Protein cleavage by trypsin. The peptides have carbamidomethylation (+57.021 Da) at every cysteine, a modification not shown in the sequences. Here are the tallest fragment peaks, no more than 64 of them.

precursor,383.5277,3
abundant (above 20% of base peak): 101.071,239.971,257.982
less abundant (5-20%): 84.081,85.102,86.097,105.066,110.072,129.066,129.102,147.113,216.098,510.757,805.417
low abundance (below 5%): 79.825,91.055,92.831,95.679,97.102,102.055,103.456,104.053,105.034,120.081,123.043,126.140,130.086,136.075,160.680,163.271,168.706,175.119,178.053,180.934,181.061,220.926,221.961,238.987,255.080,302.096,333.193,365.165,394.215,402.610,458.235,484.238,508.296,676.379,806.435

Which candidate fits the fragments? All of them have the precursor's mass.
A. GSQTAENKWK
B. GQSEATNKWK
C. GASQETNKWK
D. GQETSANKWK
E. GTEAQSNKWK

C - GASQETNKWK. Matched ions (b and y): 2 for A, 3 for B, 7 for C, 2 for D and 2 for E.

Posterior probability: 0.99
Explained peaks:
* 84.08 = imm K-NH3
* 101.07 = a2
* 102.06 = imm E
* 129.07 = b2
* 129.10 = y1-H2O
* 130.09 = y1-NH3
* 147.11 = y1
* 216.10 = b3
* 333.19 = y2
* 458.24 = y7-H2O^2
* 510.76 = y8^2
* 676.38 = y5
* 805.42 = y6